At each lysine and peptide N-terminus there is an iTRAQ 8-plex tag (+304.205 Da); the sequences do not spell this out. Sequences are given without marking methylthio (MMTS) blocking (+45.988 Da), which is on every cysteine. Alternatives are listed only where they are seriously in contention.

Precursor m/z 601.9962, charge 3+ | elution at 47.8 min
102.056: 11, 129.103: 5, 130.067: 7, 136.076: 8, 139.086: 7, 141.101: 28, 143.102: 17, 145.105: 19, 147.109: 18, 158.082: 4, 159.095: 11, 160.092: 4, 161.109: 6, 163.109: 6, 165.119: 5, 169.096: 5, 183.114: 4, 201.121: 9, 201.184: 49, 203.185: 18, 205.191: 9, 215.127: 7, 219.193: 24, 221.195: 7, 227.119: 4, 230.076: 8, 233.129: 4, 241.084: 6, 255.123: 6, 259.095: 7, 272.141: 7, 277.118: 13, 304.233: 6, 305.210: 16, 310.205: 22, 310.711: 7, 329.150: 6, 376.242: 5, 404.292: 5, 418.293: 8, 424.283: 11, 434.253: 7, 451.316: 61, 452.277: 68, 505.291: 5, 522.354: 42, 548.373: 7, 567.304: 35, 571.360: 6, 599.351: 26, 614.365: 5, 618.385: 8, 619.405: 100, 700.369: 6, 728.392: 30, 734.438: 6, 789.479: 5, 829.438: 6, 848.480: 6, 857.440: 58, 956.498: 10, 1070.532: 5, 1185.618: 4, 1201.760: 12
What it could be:
#1 FFEEVNDPAK	0.99
Mods: only the fixed ones
Elemental formula: C69[13C]14H126N18[15N]2O24
Theoretical neutral mass: 1802.9664 Da
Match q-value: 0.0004
Source protein: Very long-chain specific acyl-CoA dehydrogenase, mitochondrial (ACADVL, P49748)
Fragment assignments:
102.056	imm(E)
141.101	PA-CO internal
169.096	PA internal
230.076	ND internal
277.118	FE internal
305.210	tag ion
310.205	y3 2+
424.283	a1
451.316	y1
452.277	b1
522.354	y2
571.360	a2
599.351	b2
619.405	y3
728.392	b3
734.438	y4
829.438	a4
848.480	y5
857.440	b4
956.498	b5
1070.532	b6

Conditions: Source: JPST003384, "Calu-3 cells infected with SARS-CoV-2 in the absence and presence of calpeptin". Sample source (organism): Homo sapiens. Sample details: strain: Calu-3; material: cells. Proteolysis was carried out with trypsin. Measured on TripleTOF 5600.